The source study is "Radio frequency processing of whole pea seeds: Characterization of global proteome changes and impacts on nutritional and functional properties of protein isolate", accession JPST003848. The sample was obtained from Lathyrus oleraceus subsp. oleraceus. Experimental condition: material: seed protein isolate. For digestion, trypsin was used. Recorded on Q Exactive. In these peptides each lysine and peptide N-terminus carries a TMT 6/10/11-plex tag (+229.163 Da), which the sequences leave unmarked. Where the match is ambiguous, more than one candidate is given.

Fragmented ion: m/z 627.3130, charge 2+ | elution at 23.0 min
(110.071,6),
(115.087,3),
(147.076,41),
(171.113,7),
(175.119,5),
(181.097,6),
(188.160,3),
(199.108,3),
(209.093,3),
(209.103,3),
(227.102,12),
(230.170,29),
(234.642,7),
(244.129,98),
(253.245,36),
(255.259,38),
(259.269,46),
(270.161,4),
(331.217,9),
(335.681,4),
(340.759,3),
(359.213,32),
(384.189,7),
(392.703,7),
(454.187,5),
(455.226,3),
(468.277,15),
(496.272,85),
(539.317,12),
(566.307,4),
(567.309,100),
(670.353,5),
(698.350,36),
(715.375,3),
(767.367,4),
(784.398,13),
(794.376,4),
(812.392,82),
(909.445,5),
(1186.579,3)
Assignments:
y1	147.076
y2	244.129
b1	359.213
b2	496.272
b3	567.309
b4	698.350
b5	812.392
b6	909.445
b6++	455.226
y2-NH3	227.102
b5-H2O	794.376
a1	331.217
a2	468.277
a3	539.317
a4	670.353
a5	784.398
int PT-CO	171.113
int PT-H2O	181.097
int PT	199.108
int HA	209.103
int HAMN	454.187
imm(H)	110.071
cleaved tag	230.170
Assignment: EHAMNPTPQ
Probability: 99%
PTMs: only the fixed ones
Formula: C50[13C]4H85N14[15N]O17S
Calculated monoisotopic mass: 1252.6073 Da
Precursor error: +3.3 ppm
Explained intensity: 77%
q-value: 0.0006
Source protein: NADPH-dependent aldehyde reductase 1 (KIW84_030484, A0A9D4XPH4)
Residues: 20-28
Organism: Pisum sativum
Stretches of unproven order: none